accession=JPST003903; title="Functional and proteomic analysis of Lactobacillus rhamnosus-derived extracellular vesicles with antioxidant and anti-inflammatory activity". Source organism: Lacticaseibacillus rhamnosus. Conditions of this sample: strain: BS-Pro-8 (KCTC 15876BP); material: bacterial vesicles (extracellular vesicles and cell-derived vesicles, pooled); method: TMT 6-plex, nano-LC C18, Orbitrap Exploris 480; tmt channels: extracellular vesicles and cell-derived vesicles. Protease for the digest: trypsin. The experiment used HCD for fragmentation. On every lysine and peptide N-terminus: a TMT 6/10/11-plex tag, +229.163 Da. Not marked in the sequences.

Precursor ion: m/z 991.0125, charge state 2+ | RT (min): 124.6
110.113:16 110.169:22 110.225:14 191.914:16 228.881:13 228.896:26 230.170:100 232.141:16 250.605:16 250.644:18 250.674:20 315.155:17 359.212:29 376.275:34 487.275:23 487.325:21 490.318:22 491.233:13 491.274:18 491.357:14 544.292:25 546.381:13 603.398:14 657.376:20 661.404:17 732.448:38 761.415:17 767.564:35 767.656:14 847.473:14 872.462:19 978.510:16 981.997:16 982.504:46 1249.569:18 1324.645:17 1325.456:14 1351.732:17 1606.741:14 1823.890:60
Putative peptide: EQGLSQMMDELNK
Match probability: 99%
Modified residues: only the fixed ones
Calculated mass: 1980.0062 Da
Mass error: +2.1 ppm
Intensity explained: 49%
Cleavages seen: 11 of 12
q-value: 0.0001
Protein match: UPF0342 protein BWR10_08440 (BWR10_08440, A0A0D6UEF9)
Protein's organism: Lacticaseibacillus rhamnosus
Observed mass: 1980.010 Da
Order taken from the database: S5-Q6
Annotation:
* 230.170 = tag ion
* 982.504 = precursor-NH3++
* 732.448 = y4
* 376.275 = y1
* 359.212 = b1
* 544.292 = b3
* 487.275 = b2
* 490.318 = y2
* 657.376 = b4
* 872.462 = b6
* 1249.569 = b9
* 1324.645 = y9
* 978.510 = y6
* 981.997 = precursor-H2O++
* 603.398 = y3
* 847.473 = y5